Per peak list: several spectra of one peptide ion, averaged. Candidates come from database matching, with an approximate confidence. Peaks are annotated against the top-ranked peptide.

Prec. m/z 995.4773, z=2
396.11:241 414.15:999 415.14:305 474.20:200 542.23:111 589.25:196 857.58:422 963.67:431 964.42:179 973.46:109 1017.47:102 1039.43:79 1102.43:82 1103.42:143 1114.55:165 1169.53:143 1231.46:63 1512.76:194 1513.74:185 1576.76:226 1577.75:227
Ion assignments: [(474.20, "y4"), (589.25, "y5"), (1017.47, "y9"), (1576.76, "y14"), (857.58, "y15²⁺"), (414.15, "b3"), (973.46, "b8"), (1102.43, "b9"), (1231.46, "b10"), (396.11, "b3-H2O"), (415.14, "b3 iso1"), (1577.75, "y14 iso1")]
Best hit: LYHPDM(+15.99)TVEEAVDLVDK
Conf.: 90%
Formula: C87H136N20O31S | Matched intensity: 66%

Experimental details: The biological material was derived from Zea mays. Which fragmentation method? HCD. MS2 resolution: low (0.5 m/z tolerance).